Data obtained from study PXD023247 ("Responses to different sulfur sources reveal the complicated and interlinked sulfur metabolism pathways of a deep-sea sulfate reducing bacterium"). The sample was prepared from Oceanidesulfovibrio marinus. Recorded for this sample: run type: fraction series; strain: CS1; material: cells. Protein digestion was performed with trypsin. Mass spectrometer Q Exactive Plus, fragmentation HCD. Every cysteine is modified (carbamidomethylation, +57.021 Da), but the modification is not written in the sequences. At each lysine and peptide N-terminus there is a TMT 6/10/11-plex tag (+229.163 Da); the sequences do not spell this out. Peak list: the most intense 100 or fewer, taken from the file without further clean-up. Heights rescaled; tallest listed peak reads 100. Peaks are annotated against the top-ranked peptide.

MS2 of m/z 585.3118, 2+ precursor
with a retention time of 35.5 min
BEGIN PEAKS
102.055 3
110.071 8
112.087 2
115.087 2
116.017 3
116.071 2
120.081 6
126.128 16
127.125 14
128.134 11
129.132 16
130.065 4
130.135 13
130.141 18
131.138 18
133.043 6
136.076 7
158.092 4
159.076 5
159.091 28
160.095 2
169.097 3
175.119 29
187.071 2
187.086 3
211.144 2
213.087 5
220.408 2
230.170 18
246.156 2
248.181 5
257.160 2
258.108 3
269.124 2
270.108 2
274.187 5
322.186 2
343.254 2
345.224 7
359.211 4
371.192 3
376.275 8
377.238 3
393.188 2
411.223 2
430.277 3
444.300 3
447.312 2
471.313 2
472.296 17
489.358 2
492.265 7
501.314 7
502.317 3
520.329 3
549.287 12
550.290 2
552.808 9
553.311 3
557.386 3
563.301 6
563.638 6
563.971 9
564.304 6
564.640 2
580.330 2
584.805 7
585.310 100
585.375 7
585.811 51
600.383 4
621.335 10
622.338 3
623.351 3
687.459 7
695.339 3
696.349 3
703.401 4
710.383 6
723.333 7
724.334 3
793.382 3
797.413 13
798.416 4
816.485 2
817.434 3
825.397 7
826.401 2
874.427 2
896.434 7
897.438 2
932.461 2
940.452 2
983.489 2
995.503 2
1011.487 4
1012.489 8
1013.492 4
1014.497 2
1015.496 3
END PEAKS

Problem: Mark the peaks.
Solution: 175.119 (y1), 274.187 (y2), 345.224 (y3), 621.335 (y5), 793.382 (y7), 377.238 (b1), 549.287 (b3), 825.397 (b5), 896.434 (b6), 995.503 (b7), 158.092 (y1-NH3), 257.160 (y2-NH3), 585.310 (precursor++), 102.055 (imm(E)), 112.087 (imm(R-NH3)), 120.081 (imm(F)), 230.170 (whole tag), 126.128 (tag reporter), 127.125 (tag reporter), 128.134 (tag reporter), 129.132 (tag reporter), 130.135 (tag reporter), 130.141 (tag reporter), 131.138 (tag reporter), 550.290 (b3 isotope), 585.811 (precursor++ isotope), 622.338 (y5 isotope), 826.401 (b5 isotope), 897.438 (b6 isotope)

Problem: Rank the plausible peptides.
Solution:
  FGDFEAVR | 0.98

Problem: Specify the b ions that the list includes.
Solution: b1, b3, b5, b6 and b7.